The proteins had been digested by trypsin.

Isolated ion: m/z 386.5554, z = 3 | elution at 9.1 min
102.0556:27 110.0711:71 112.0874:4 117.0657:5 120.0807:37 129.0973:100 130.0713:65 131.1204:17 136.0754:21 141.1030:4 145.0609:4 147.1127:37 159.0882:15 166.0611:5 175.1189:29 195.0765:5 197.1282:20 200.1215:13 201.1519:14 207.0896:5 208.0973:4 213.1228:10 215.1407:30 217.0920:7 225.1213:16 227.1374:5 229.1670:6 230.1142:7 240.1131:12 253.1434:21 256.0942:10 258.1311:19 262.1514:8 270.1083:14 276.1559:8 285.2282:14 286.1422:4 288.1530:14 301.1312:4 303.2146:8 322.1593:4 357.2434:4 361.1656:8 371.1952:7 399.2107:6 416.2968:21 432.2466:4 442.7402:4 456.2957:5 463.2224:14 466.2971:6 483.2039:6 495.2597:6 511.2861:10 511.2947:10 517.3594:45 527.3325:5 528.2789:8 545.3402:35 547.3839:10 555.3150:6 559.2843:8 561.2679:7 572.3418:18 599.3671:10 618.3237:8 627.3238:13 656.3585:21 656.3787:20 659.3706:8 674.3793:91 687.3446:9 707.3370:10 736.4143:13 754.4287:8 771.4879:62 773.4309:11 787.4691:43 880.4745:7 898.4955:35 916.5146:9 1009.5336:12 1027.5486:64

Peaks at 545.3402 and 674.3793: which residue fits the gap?
The match is glutamate (E): gap 129.0391, residue mass 129.0426.

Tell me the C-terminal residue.
The residue is lysine (K).

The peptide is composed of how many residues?
Length: 9 residues.

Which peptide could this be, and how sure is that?
LQEIEELRK
Estimated probability: 99%

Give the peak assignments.
immonium E (102.0556) | immonium R-NH3 (112.0874) | y1 (147.1127) | b2-NH3 (225.1213) | y2 (303.2146) | b3 (371.1952) | y3 (416.2968) | y4-H2O (527.3325) | EELR internal (528.2789) | y4 (545.3402) | y5-H2O (656.3787) | y5 (674.3793) | y6 (787.4691) | y7-H2O (898.4955) | y7 (916.5146) | y8-NH3 (1027.5486)

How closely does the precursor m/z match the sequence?
The calculated m/z equals 386.5557; accordingly, the error equals -0.7 ppm.

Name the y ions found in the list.
y1, y2, y3, y4, y5, y6 and y7.

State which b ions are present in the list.
b3.